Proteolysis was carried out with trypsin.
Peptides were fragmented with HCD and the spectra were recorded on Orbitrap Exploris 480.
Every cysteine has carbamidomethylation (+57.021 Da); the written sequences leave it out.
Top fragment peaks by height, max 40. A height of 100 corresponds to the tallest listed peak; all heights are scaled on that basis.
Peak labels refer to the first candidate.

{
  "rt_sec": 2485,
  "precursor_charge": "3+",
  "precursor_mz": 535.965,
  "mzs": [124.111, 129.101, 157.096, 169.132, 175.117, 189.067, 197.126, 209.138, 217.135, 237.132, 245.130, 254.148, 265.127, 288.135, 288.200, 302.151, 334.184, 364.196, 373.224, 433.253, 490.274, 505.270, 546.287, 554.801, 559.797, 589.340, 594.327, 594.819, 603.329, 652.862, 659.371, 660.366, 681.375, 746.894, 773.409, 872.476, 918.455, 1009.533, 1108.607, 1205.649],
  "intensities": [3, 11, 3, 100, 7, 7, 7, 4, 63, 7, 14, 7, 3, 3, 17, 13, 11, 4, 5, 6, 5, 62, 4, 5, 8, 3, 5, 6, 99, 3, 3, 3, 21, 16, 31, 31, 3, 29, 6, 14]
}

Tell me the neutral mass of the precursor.
Result 1604.873 Da; calc: (m/z − 1.00728) × 3.

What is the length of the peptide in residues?
Peptide length = 14 residues.

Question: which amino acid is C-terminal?
Arginine (R)

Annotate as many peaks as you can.
175.117  y1 +R
288.200  y2 +I
546.287  y4 +EE
659.371  y5 +I
773.409  y6 +N
872.476  y7 +V
1009.533  y8 +H
505.270  y8²⁺
1108.607  y9 +V
554.801  y9²⁺
1205.649  y10 +P
603.329  y10²⁺
652.862  y11²⁺ +V
681.375  y12²⁺ +G
746.894  y13²⁺ +M
245.130  b2 +LM
302.151  b3 +G
594.327  y10-H2O²⁺
594.819  y10-NH3²⁺
217.135  a2
129.101  internal GV-CO
157.096  internal GV
169.132  internal VP-CO
189.067  internal MG
197.126  internal VP
209.138  internal VH-CO
237.132  internal VH
254.148  internal GVP
288.135  internal MGV
334.184  internal PVH
433.253  internal VPVH

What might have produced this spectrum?
LMGVPVHVNIEEIR (high)

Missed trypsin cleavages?
Count: 0.

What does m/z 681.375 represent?
That peak, m/z 681.375, is y12²⁺: the last 12 residues (GVPVHVNIEEIR), charge 2+.

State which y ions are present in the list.
y1, y2, y4, y5, y6, y7, y8, y9, y10, y11, y12 and y13.

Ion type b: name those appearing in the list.
b2 and b3.